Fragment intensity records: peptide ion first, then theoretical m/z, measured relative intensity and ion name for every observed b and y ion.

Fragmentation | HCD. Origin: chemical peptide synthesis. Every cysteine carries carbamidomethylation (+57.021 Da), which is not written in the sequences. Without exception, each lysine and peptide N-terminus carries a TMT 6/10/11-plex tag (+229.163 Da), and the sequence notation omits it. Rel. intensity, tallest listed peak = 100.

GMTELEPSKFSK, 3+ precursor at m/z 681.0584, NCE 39
287.192 24 b1
376.276 25 y1
418.232 27 b2
463.308 30 y2
484.321 8 y4(2+)
519.280 18 b3
527.837 4 y5(2+)
576.363 100 y6(2+)
610.376 28 y3
640.884 11 y7(2+)
648.322 79 b4
697.426 11 y8(2+)
716.400 13 b9(2+)
761.406 40 b5
761.948 4 y9(2+)
789.934 6 b10(2+)
812.472 12 y10(2+)
833.450 5 b11(2+)
890.449 52 b6
1054.666 3 y5
1074.534 2 b8
1151.719 18 y6
1280.761 3 y7

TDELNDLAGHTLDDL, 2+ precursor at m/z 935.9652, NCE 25
446.245 14 b2
575.287 5 b3
576.288 10 y5
648.325 48 b10(2+)
648.825 19 y12(2+)
698.849 71 b11(2+)
713.346 14 y6
755.391 29 b12(2+)
770.368 24 y7
812.904 81 b13(2+)
841.405 14 y8
870.418 100 b14(2+)
917.441 29 b6
954.489 10 y9
1030.525 14 b7
1101.562 24 b8
1158.584 19 b9
1295.643 5 b10

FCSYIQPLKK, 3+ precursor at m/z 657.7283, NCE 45
367.270 4 y2(2+)
376.276 63 y1
377.239 42 b1
472.339 18 y4(2+)
537.269 52 b2
624.301 100 b3
733.534 19 y2
787.365 99 b4
846.618 10 y3
900.449 40 b5
943.670 46 y4
1028.507 33 b6
1184.813 3 y6

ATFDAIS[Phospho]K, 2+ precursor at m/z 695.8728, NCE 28
301.207 33 b1
376.276 60 y1
402.255 18 b2
543.274 4 y2
549.323 12 b3
664.350 100 b4
727.395 11 y4
735.387 11 b5
848.472 18 b6
1090.538 5 y7

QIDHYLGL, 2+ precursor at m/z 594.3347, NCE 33
189.123 2 y2
302.207 3 y3
358.229 2 b1
362.203 100 b4(2+)
443.735 58 b5(2+)
465.271 1 y4
471.313 2 b2
500.277 16 b6(2+)
528.787 12 b7(2+)
586.340 22 b3
723.399 27 b4
886.462 3 b5

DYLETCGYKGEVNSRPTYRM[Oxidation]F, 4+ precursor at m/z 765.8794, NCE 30
345.197 2 b1
508.260 2 b2
621.345 2 b3
643.819 1 y10(2+)
744.377 5 b15(3+)
750.387 100 b4
771.044 1 y17(3+)
794.908 1 b9(2+)
830.387 2 y6
887.940 3 b11(2+)

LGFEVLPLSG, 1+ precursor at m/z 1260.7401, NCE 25
343.254 6 b1
373.208 8 y4
400.276 3 b2
486.292 3 y5
547.344 7 b3
676.387 21 b4
775.455 49 b5
888.539 100 b6
985.592 2 b7
1098.676 3 b8
1185.708 1 b9

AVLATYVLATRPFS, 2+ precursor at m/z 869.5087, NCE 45
253.118 6 y2
301.207 100 b1
350.171 18 y3
400.276 69 b2
506.272 6 y4
513.360 38 b3
584.397 31 b4
607.320 4 y5
678.357 5 y6
685.445 38 b5
791.441 4 y7
848.508 20 b6
890.509 3 y8
947.576 11 b7
1053.573 2 y9
1060.660 4 b8
1131.698 1 b9
1154.620 2 y10
1225.658 4 y11
1338.742 3 y12
1437.810 2 y13